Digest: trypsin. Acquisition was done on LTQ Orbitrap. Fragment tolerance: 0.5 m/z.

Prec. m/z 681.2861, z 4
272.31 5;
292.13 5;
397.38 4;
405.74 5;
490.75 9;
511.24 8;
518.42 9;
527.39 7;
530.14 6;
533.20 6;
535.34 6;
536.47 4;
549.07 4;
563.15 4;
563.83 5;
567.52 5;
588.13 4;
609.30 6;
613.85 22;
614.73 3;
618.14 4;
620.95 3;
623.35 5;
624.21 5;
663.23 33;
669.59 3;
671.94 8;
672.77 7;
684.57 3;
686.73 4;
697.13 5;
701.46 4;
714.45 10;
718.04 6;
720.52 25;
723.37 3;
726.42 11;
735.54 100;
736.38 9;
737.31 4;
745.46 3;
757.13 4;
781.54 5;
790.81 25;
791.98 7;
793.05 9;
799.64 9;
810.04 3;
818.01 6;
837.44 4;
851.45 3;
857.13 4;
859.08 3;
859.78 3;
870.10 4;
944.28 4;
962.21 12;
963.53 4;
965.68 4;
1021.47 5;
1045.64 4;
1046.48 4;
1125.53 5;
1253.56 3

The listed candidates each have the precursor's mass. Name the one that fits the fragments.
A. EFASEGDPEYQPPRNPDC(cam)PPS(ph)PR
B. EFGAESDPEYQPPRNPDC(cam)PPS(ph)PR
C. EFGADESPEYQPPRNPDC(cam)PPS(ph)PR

A, namely EFASEGDPEYQPPRNPDC(cam)PPS(ph)PR.

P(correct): 0.99
Fragment ions:
ion	m/z
y7-98(2+)	405.74
y12(3+)	490.75
y9-98(2+)	511.24
y16(3+)	663.23
y18-18(3+)	714.45
y18(3+)	720.52
y12-18(2+)	726.42
y12(2+)	735.54
y13-17(2+) or y13-18(2+)	790.81
y6	793.05
y13(2+)	799.64
b9-18	944.28
b9	962.21
y9-98	1021.47
b11	1253.56